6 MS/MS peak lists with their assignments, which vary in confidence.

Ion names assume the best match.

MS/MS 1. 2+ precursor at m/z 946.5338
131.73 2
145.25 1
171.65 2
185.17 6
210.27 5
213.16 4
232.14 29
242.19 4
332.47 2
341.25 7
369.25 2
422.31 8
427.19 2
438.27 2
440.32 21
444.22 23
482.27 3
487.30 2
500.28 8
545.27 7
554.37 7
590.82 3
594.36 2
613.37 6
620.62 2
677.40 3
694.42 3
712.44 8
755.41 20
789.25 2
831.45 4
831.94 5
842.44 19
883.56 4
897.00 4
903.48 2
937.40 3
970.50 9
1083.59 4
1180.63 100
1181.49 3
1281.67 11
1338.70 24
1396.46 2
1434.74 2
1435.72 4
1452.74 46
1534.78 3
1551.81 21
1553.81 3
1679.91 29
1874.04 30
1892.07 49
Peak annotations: y(2) +GR 232.14, y(4) +PD 444.22, y(5) +T 545.27, y(7) +PI 755.41, y(8) +S 842.44, y(9) +Q 970.50, y(10) +I 1083.59, y(11) +P 1180.63, y(11)++ 590.82, y(12) +T 1281.67, y(13) +G 1338.70, y(14) +N 1452.74, y(15) +V 1551.81, y(16) +K 1679.91, y(17)++ +L 897.00, b(2) +VL 213.16, b(3) +K 341.25, b(4) +V 440.32, b(5) +N 554.37, b(7) +GT 712.44, y(4)-NH3 427.19, y(14)-H2O 1434.74, y(14)-NH3 1435.72, y(15)-NH3 1534.78, y(16)-H2O++ 831.45, y(16)-NH3++ 831.94, b(4)-H2O 422.31, b(6)-NH3 594.36, b(7)-H2O 694.42, a(2) 185.17, p 1892.07, int(LK) 242.19
Suggested sequence: VLKVNGTPIQSPITPDGR (prob. 0.99)
Theoretical neutral mass: 1891.0527 Da
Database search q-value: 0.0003

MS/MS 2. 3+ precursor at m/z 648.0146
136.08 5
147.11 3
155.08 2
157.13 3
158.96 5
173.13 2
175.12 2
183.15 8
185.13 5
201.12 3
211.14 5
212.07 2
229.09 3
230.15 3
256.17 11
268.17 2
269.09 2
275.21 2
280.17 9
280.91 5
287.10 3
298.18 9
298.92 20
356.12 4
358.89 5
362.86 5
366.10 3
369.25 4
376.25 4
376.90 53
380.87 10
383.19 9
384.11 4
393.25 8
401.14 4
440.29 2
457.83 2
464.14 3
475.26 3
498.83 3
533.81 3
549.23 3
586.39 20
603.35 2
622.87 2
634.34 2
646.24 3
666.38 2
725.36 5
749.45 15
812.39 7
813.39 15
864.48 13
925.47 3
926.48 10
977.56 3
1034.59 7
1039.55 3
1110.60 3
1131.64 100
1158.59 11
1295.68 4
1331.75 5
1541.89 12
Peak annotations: y(1) +K 147.11, y(2) +K 275.21, y(3) +T 376.25, y(5) +PI 586.39, y(6) +Y 749.45, y(7) +D 864.48, y(8) +I 977.56, y(9) +G 1034.59, y(10) +P 1131.64, y(11)++ +I 622.87, y(12) +S 1331.75, y(12)++ 666.38, y(14) +PI 1541.89, b(3) +GDN 287.10, b(4) +N 401.14, b(3)-H2O 269.09, b(4)-NH3 384.11, int(PG) 155.08, int(IS-CO) 173.13, int(PI-CO) 183.15, int(IS) 201.12, int(PI) 211.14, int(NN) 229.09, int(TK) 230.15, int(IPG) 268.17, int(PIS-H2O) 280.17, int(PIS) 298.18, int(PGID) 383.19, int(PITK) 440.29, imm. Y 136.08
Suggested sequence: GDNNPISIPGIDYPITKK (prob. 0.99)
Theoretical neutral mass: 1941.0207 Da
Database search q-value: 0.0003

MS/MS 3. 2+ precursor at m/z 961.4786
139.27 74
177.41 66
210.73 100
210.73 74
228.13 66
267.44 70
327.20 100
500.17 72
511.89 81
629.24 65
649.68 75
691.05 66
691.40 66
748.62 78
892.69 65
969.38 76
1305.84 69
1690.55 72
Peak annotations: b(3) +VLN 327.20
Suggested sequence: VLNLTDGDSIDFTIQDR (prob. 0.60)

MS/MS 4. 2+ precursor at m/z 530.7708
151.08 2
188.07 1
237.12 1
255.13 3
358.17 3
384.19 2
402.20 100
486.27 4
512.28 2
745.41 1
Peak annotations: y(7) 745.41
Suggested sequence: M[Oxidation]PAPSSDVIK (prob. 0.60)

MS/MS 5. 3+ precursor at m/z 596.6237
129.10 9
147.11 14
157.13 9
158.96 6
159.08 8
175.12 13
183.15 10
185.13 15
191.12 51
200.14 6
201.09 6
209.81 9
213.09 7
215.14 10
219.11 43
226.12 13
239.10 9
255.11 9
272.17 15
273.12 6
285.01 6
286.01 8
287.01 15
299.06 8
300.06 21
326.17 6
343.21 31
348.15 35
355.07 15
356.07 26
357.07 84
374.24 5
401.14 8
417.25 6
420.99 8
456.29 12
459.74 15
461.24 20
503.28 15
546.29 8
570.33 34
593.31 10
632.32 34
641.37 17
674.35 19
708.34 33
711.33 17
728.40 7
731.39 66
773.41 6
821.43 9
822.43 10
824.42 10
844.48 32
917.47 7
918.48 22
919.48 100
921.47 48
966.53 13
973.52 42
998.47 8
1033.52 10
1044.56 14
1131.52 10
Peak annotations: y(1) +R 175.12, y(2) +P 272.17, y(3) +A 343.21, y(4) +I 456.29, y(5) +N 570.33, y(6) +A 641.37, y(7) +S 728.40, b(2) +IA 185.13, a(2) 157.13
Suggested sequence: IAFPDTEGNDSANIAPR (prob. 0.90)
Theoretical neutral mass: 1786.8486 Da
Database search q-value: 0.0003

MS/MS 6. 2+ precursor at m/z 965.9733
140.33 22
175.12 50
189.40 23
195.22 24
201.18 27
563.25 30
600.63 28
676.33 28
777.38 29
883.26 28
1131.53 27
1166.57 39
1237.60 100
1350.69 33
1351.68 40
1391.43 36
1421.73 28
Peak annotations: y(1) +R 175.12, y(6) 676.33, y(7) +T 777.38, y(10) +EFI 1166.57, y(11) +A 1237.60, y(12) +I 1350.69, y(13) +A 1421.73, b(6)-H2O 563.25
Suggested sequence: TGSTYAIAEFITSTTPDR (prob. 0.90)
Theoretical neutral mass: 1929.9320 Da
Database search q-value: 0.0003

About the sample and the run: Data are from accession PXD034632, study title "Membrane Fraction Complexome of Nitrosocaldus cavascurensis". Organism(s): Candidatus Nitrosocaldus cavascurensis. The study investigates the subunit composition of the archaeal ammonia monooxygenase (AMO) complex using blue-native PAGE complexome profiling of membrane protein complexes. This dataset covers the thermophilic ammonia-oxidizing archaeon Nitrosocaldus cavascurensis, grown as a bioreactor batch culture; selected gel bands from one membrane preparation were analysed by mass spectrometry. Enzyme: trypsin. MS instrument: Q Exactive HF. Processing: isotope clusters collapsed and converted to charge 1; other peaks left as measured.